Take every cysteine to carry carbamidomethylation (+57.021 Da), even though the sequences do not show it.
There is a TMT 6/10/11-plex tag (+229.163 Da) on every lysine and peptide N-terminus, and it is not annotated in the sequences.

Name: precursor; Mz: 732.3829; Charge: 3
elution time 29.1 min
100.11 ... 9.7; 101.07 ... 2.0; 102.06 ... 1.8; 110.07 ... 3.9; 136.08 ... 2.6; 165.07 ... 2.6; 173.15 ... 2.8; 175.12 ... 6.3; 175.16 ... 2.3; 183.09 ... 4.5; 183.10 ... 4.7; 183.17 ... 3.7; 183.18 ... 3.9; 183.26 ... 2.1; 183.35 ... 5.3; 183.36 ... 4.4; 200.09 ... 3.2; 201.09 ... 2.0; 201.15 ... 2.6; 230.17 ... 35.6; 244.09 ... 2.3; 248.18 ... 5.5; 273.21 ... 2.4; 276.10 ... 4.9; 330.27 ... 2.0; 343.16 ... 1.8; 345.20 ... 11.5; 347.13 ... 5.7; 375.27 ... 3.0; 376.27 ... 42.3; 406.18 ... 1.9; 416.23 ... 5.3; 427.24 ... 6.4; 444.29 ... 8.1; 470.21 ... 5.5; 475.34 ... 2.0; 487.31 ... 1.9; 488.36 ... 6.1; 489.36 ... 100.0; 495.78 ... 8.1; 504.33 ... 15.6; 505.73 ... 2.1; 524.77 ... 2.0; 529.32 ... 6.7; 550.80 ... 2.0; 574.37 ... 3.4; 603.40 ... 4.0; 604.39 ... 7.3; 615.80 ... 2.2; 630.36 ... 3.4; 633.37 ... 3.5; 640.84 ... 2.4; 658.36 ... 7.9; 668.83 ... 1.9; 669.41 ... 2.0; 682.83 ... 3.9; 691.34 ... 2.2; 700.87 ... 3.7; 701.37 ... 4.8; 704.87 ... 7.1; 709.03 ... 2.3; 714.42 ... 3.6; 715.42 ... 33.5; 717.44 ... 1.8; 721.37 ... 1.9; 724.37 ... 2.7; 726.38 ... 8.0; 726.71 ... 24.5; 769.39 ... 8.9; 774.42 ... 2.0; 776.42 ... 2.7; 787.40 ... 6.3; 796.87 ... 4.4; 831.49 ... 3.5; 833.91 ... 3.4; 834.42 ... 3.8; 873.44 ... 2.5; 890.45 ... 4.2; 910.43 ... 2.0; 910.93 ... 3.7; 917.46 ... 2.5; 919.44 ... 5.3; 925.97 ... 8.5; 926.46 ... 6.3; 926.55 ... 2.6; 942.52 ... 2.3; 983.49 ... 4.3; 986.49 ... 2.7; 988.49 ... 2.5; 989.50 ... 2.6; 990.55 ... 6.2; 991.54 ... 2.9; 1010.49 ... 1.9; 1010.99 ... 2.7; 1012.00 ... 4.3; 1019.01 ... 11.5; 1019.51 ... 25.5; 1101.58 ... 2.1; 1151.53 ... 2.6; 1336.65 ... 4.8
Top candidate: DAIEEQALNENNVQK with a sodium ion in place of a proton (+21.982 Da); the site is not settled, probability 0.90
From protein: Leucine--tRNA ligase (leuS, A0ABX6NDF9)
Protein's organism: Oceanidesulfovibrio marinus
Annotated peaks: {"101.07": "Q immonium", "102.06": "E immonium", "230.17": "intact tag", "345.20": "b1", "376.27": "y1", "416.23": "b2", "487.31": "y2-17", "504.33": "y2", "529.32": "b3", "603.40": "y3", "640.84": "y9(2+)", "658.36": "b4", "704.87": "y10(2+)", "717.44": "y4", "726.38": "parent-18(3+)", "726.71": "parent-17(3+)", "769.39": "y11(2+)", "787.40": "b5", "831.49": "y5", "833.91": "y12(2+)", "834.42": "y12(2+) isotope", "890.45": "y13(2+)", "917.46": "y14-17(2+)", "925.97": "y14(2+)", "986.49": "b7"}

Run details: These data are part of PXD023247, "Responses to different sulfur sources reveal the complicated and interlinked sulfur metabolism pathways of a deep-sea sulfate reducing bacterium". Organism of origin: Oceanidesulfovibrio marinus. Conditions of this sample: run type: fraction series; strain: CS1; material: cells. Enzymatic digestion was performed using trypsin. MS/MS on Q Exactive Plus, fragmentation by HCD.